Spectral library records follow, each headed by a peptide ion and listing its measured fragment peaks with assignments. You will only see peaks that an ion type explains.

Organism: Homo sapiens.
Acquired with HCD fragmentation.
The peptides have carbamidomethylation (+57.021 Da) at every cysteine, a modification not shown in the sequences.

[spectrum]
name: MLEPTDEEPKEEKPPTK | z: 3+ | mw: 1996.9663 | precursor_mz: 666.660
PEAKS
129.103 41 = y1-H2O; 130.087 7 = y1-NH3; 147.113 19 = y1; 217.137 100 = a2;
245.132 41 = b2; 314.137 15 = internal-PTD; 345.214 11 = y3; 374.178 6 = b3;
424.256 11 = y4-H2O; 442.268 100 = y4; 443.177 10 = internal-EPTD; 484.239 9 = internal-EEPK;
527.302 27 = y9^2; 570.366 7 = y5; 572.222 22 = internal-PTDEE; 612.339 25 = internal-PKEEK;
656.341 8 = y11^2; 764.388 8 = y13^2; 812.911 75 = y14^2; 828.445 8 = y7;
868.422 8 = y15-H2O^2; 868.925 31 = y15-NH3^2; 1053.592 27 = y9; 1054.605 28 = y9 13C
Confidence: 90%

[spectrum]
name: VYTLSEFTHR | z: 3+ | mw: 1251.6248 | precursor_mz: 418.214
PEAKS
110.071 6 = H immonium; 120.081 16 = F immonium; 136.075 98 = Y immonium; 158.092 2 = y1-NH3;
173.129 2 = internal-LS-CO; 175.119 26 = y1; 183.113 1 = internal-LS-H2O; 187.144 65 = internal-TL-CO;
189.087 3 = internal-SE-CO; 197.128 5 = internal-TL-H2O; 199.072 2 = internal-SE-H2O; 201.124 2 = internal-LS;
215.139 14 = internal-TL; 217.081 5 = internal-SE; 235.144 45 = a2; 237.123 11 = internal-YT-CO;
239.114 2 = internal-TH; 247.107 8 = internal-YT-H2O; 263.137 8 = b2; 265.118 6 = internal-YT;
295.151 2 = y2-NH3; 302.172 2 = internal-TLS; 312.180 9 = y2; 336.167 1 = y5-H2O^2;
345.173 1 = y5^2; 346.176 1 = b3-H2O; 379.682 5 = y6-H2O^2; 388.686 10 = y6^2;
396.197 1 = y3-NH3; 413.224 19 = y3; 436.226 1 = y7-H2O^2; 445.229 6 = y7^2;
486.751 4 = y8-H2O^2; 495.753 5 = y8^2; 560.293 33 = y4; 577.285 2 = y9^2;
671.324 1 = y5-H2O; 689.334 19 = y5; 758.362 7 = y6-H2O; 776.366 100 = y6;
889.453 21 = y7
Confidence: 99%